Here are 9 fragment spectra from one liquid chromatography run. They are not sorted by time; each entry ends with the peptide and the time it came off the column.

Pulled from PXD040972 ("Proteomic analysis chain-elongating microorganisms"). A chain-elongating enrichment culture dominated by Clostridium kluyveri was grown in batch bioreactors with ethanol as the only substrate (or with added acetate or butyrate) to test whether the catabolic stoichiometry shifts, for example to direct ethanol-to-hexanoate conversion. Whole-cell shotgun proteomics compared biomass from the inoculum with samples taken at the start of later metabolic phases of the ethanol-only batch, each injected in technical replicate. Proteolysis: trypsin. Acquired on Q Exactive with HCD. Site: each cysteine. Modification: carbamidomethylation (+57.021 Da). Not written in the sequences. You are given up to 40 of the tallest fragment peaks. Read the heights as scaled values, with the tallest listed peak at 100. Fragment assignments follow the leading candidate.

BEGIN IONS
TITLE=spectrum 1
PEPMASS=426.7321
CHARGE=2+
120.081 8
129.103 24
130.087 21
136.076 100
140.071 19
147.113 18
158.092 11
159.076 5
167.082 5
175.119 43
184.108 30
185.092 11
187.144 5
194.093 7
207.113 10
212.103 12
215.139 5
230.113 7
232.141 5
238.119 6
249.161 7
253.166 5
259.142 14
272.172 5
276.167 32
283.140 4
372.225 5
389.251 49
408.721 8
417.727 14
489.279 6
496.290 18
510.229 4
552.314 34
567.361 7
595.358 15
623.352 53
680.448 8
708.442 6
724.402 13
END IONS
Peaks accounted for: 175.119 [y1], 276.167 [y2], 389.251 [y3], 552.314 [y4], 623.352 [y5], 724.402 [y6], 230.113 [b2], 158.092 [y1-NH3], 259.142 [y2-NH3], 372.225 [y3-NH3], 212.103 [b2-H2O], 283.140 [b3-H2O], 417.727 [precursor-H2O^2], 187.144 [LT-CO internal], 215.139 [LT internal], 136.076 [immonium Y]
Sequence: QTAYLTR, firm
Elution time: 18.0 minutes

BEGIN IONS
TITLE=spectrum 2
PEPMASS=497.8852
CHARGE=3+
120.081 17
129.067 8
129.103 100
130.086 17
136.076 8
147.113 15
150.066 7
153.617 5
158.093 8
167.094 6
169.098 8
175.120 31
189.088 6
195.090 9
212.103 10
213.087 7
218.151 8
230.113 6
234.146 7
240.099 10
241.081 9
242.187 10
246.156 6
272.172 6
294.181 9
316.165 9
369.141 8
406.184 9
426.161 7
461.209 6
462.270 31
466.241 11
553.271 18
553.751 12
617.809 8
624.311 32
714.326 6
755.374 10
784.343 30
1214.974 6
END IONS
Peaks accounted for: 175.120 [y1], 246.156 [y2], 466.241 [y4], 553.271 [y5], 624.311 [y6], 784.343 [y7], 461.209 [y8^2], 553.751 [y11^2], 158.093 [y1-NH3], 240.099 [b2-H2O], 241.081 [b2-NH3], 369.141 [b3-NH3], 426.161 [b4-NH3], 230.113 [a2], 136.076 [immonium Y]
Sequence: QEQGAGHCASGYAR, firm
Elution time: 8.7 minutes

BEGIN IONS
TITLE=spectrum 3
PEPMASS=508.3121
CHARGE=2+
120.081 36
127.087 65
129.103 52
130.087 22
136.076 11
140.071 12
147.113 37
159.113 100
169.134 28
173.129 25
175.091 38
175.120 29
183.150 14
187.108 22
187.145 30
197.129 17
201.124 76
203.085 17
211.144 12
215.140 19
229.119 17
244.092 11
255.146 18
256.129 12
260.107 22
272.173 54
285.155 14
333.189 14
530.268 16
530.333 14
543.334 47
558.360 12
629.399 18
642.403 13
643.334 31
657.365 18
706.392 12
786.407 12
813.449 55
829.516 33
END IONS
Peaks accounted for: 147.113 [y1], 558.360 [y5], 629.399 [y6], 829.516 [y8], 187.108 [b2], 657.365 [b7], 129.103 [y1-H2O], 130.087 [y1-NH3], 256.129 [b3-H2O], 159.113 [a2]
Sequence: SVSLAAQVIK, firm
Elution time: 53.2 minutes

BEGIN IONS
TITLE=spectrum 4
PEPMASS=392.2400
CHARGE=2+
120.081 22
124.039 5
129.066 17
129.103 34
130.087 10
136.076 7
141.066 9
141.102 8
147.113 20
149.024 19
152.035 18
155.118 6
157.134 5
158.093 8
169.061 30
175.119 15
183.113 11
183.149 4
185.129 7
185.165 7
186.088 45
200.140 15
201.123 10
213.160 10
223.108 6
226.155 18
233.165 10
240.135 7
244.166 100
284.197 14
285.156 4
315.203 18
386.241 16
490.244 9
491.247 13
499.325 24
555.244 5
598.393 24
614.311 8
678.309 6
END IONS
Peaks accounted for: 147.113 [y1], 244.166 [y2], 315.203 [y3], 386.241 [y4], 499.325 [y5], 598.393 [y6], 186.088 [b2], 285.156 [b3], 129.103 [y1-H2O], 130.087 [y1-NH3], 226.155 [y2-H2O], 169.061 [b2-NH3], 158.093 [a2], 157.134 [LA-CO internal], 185.129 [LA internal], 185.165 [VL-CO internal], 213.160 [VL internal], 240.135 [AAP internal], 284.197 [VLA internal]
Sequence: GQVLAAPK, firm
Elution time: 16.1 minutes

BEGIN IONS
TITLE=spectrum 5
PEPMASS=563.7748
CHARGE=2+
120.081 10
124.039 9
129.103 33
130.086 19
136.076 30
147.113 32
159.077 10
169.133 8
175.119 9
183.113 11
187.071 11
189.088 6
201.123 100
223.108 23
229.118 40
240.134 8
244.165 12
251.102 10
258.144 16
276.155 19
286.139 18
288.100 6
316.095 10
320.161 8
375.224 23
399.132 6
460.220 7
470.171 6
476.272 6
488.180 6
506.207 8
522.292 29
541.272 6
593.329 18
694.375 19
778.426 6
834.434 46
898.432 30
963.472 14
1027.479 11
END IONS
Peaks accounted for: 147.113 [y1], 276.155 [y2], 375.224 [y3], 522.292 [y4], 593.329 [y5], 694.375 [y6], 898.432 [y8], 1027.479 [y9], 229.118 [b2], 286.139 [b3], 129.103 [y1-H2O], 130.086 [y1-NH3], 834.434 [y8-CH4SO], 963.472 [y9-CH4SO], 201.123 [a2], 258.144 [a3], 159.077 [EG-CO internal], 187.071 [EG internal], 320.161 [TAF internal], 120.081 [immonium F]
Sequence: VEGM(+15.99)TAFVEK, firm
Elution time: 29.0 minutes

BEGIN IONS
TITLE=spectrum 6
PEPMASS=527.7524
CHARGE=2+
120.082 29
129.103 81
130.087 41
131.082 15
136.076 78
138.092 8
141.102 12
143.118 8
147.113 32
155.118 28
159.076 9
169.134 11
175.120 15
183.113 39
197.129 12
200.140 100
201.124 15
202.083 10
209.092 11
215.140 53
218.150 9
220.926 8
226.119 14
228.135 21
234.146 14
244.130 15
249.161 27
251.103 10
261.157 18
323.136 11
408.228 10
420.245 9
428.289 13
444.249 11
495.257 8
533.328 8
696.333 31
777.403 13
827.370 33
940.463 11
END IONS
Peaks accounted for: 147.113 [y1], 261.157 [y2], 408.228 [y3], 495.257 [y4], 696.333 [y6], 827.370 [y7], 940.463 [y8], 228.135 [b2], 129.103 [y1-H2O], 130.087 [y1-NH3], 244.130 [y2-NH3], 200.140 [a2], 120.082 [immonium F]
Sequence: NLMSNSFNK, firm
Elution time: 41.5 minutes

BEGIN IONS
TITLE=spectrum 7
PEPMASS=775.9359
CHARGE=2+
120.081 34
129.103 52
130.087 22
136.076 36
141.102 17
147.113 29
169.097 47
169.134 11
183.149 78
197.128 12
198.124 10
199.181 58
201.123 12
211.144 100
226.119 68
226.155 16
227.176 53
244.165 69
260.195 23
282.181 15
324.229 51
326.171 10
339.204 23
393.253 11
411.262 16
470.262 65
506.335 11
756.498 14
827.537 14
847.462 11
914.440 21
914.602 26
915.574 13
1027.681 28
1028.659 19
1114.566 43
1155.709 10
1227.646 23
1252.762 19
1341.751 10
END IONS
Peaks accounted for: 147.113 [y1], 244.165 [y2], 470.262 [y4], 914.440 [y8], 1114.566 [y10], 1227.646 [y11], 211.144 [b2], 324.229 [b3], 129.103 [y1-H2O], 130.087 [y1-NH3], 226.155 [y2-H2O], 506.335 [b5-H2O], 183.149 [a2], 199.181 [LL-CO internal], 201.123 [LS internal], 227.176 [LL internal], 411.262 [PLLS internal]
Sequence: IPLLSISDIEPEPK, firm
Elution time: 103.9 minutes

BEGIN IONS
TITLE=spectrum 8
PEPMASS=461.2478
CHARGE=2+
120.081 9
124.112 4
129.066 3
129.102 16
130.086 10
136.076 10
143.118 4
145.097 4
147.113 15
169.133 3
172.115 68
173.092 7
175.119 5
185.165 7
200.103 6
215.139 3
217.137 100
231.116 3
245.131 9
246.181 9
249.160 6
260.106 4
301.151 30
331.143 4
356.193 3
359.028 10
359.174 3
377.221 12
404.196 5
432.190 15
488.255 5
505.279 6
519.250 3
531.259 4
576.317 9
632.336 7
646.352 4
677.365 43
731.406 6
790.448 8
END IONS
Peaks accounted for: 147.113 [y1], 246.181 [y2], 377.221 [y3], 505.279 [y4], 576.317 [y5], 677.365 [y6], 790.448 [y7], 245.131 [b2], 129.102 [y1-H2O], 130.086 [y1-NH3], 488.255 [y4-NH3], 217.137 [a2], 145.097 [TA-CO internal], 173.092 [TA internal], 200.103 [AQ internal], 215.139 [IT internal], 231.116 [MV internal], 260.106 [QM internal], 301.151 [TAQ internal], 331.143 [AQM internal], 359.174 [QMV internal], 432.190 [TAQM internal]
Sequence: MITAQMVK, firm
Elution time: 36.5 minutes

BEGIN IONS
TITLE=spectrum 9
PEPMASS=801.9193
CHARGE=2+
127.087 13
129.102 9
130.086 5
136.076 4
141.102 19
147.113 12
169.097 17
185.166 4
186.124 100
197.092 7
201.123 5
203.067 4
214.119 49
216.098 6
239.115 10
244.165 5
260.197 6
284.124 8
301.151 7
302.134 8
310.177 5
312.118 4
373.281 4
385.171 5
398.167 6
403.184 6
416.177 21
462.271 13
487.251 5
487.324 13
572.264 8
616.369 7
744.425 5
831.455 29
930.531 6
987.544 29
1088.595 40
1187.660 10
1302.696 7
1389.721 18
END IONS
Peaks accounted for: 147.113 [y1], 260.197 [y2], 373.281 [y3], 487.324 [y4], 616.369 [y5], 744.425 [y6], 831.455 [y7], 930.531 [y8], 987.544 [y9], 1088.595 [y10], 1187.660 [y11], 1302.696 [y12], 1389.721 [y13], 214.119 [b2], 301.151 [b3], 416.177 [b4], 129.102 [y1-H2O], 130.086 [y1-NH3], 197.092 [b2-NH3], 284.124 [b3-NH3], 398.167 [b4-H2O], 186.124 [a2], 201.123 [VT internal], 203.067 [SD internal], 216.098 [SQ internal], 302.134 [VSD internal], 403.184 [SDVT internal]
Sequence: NVSDVTGVSQENLLK, firm
Elution time: 71.5 minutes